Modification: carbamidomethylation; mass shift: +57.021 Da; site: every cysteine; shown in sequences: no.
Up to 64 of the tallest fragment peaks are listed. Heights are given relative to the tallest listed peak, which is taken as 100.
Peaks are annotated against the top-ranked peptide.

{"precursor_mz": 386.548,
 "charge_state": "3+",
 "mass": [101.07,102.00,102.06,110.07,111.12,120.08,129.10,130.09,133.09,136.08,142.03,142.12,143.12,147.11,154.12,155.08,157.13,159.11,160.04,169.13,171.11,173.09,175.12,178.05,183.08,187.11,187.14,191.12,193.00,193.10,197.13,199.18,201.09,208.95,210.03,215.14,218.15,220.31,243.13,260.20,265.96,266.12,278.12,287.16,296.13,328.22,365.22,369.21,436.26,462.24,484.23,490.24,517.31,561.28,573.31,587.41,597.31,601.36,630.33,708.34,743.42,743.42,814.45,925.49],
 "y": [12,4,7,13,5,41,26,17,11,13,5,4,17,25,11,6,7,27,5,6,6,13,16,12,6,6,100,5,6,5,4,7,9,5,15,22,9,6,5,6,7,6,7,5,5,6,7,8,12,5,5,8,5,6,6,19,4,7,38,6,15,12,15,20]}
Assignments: {"y1 +K": 147.11, "y2 +A": 218.15, "y3 +F": 365.22, "y4 +A": 436.26, "y5 +H": 573.31, "y5++": 287.16, "y6 +G": 630.33, "y7 +L": 743.42, "y8 +A": 814.45, "b2 +TL": 215.14, "y1-H2O": 129.10, "y1-NH3": 130.09, "y9-H2O": 925.49, "b2-H2O": 197.13, "a2": 187.14, "int. LG-CO": 143.12, "int. LG": 171.11, "int. EA-CO": 173.09, "int. EA-H2O": 183.08, "int. EA": 201.09, "int. LE": 243.13, "int. GHA": 266.12, "immonium E": 102.06, "immonium H": 110.07, "immonium F": 120.08}
Candidates, best first:
1) TLEALGHAFAK [99%]
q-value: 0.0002 | Measured neutral mass: 1156.622 Da | Residues whose order the peaks leave open: T1-L2

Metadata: Digested with trypsin. Where isotope peaks gave a fragment's charge, it was converted to its singly charged m/z.